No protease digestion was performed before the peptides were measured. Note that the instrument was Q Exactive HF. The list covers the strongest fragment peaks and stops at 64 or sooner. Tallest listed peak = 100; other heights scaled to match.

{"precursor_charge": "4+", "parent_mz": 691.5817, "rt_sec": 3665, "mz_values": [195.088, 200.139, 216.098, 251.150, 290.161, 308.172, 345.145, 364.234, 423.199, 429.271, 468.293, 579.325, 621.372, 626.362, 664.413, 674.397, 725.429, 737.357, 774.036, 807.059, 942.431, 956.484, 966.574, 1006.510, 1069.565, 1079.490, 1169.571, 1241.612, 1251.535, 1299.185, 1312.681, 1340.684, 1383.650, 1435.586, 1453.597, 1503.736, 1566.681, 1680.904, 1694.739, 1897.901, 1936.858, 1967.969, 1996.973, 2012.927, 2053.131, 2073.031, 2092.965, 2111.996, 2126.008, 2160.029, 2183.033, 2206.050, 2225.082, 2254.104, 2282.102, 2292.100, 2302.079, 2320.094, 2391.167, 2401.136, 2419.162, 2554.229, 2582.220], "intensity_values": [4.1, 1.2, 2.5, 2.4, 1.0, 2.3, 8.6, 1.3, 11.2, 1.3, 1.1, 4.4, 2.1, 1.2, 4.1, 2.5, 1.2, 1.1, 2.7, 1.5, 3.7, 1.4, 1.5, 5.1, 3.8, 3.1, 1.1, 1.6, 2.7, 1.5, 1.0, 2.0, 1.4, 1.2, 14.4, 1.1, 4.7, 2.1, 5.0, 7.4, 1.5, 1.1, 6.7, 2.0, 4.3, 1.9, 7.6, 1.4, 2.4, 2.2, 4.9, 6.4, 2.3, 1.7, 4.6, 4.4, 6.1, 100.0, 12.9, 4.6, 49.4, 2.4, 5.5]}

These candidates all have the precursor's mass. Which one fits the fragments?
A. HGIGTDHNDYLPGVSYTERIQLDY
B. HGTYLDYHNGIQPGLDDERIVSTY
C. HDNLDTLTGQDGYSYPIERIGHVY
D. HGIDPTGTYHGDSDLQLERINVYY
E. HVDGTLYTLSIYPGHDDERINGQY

D: HGIDPTGTYHGDSDLQLERINVYY. b and y ions that find a matching peak: 4 for A, 2 for B, 1 for C, 20 for D and 2 for E.

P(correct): 99%
Peak identities: {"b2": 195.088, "b3-18": 290.161, "b3": 308.172, "y2": 345.145, "b4": 423.199, "b21^3+": 774.036, "b22^3+": 807.059, "b9": 942.431, "y7": 956.484, "y8": 1069.565, "b10": 1079.490, "b12": 1251.535, "b14-18": 1435.586, "b14": 1453.597, "b15": 1566.681, "b16": 1694.739, "b18": 1936.858, "b19": 2092.965, "b20": 2206.050, "a21": 2292.100, "b21-18": 2302.079, "b21": 2320.094, "a22": 2391.167, "b22-18": 2401.136, "b22": 2419.162, "a23": 2554.229, "b23": 2582.220}